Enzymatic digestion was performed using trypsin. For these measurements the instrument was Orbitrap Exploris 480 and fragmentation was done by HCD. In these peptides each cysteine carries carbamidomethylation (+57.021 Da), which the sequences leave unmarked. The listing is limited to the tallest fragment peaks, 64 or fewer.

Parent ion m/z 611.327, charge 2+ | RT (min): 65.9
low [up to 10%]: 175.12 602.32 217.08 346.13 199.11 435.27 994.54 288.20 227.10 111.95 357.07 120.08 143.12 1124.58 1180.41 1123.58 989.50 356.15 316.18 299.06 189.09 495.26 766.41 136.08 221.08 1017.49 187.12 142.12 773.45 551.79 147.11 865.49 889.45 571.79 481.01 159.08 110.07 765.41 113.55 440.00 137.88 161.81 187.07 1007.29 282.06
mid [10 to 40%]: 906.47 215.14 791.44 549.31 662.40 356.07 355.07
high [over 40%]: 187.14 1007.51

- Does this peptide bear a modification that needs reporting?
  No.

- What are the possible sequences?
  TLTDEINFLR (0.99)

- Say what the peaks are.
  175.12 y1, 288.20 y2, 435.27 y3, 549.31 y4, 662.40 y5, 791.44 y6, 906.47 y7, 1007.51 y8, 215.14 b2, 316.18 b3, 989.50 y8-18, 495.26 y8-18(2+), 551.79 y9-18(2+), 187.14 a2, 602.32 prec-18(2+), 189.09 internal TD-28, 217.08 internal TD, 346.13 internal TDE, 120.08 Imm-F